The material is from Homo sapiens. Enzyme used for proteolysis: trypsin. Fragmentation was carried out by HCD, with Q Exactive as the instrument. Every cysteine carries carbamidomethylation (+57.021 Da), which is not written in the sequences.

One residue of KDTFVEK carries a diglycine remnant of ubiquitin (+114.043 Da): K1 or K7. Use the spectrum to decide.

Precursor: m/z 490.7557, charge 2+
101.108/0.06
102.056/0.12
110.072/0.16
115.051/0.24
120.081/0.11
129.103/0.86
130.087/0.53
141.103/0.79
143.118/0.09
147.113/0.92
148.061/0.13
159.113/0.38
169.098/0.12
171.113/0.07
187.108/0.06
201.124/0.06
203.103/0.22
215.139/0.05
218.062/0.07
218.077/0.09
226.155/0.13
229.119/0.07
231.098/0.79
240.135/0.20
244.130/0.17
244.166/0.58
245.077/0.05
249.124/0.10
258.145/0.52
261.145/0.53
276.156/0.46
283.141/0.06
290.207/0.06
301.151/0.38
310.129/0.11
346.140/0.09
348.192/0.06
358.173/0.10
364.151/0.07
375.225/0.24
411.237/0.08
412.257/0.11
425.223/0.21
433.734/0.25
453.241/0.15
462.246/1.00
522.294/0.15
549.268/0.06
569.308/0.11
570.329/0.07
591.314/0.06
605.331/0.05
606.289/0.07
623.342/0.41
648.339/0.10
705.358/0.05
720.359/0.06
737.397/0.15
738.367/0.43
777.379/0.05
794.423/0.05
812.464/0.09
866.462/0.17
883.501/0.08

Compatible with y1 at 147.113, y2 at 276.156 and y6 at 738.367: K1. Not compatible: K7. Site = K1; peptide = K[GG]DTFVEK.

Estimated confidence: 0.99
Annotated peaks: [(101.108, "imm. K"), (102.056, "imm. E"), (120.081, "imm. F"), (129.103, "y1-H2O"), (130.087, "y1-NH3"), (147.113, "y1"), (258.145, "y2-H2O"), (276.156, "y2"), (346.140, "int DTF-H2O"), (348.192, "int TFV"), (358.173, "b2"), (364.151, "int DTF"), (375.225, "y3"), (522.294, "y4"), (605.331, "y5-H2O"), (606.289, "b4"), (623.342, "y5"), (705.358, "b5"), (720.359, "y6-H2O"), (738.367, "y6")]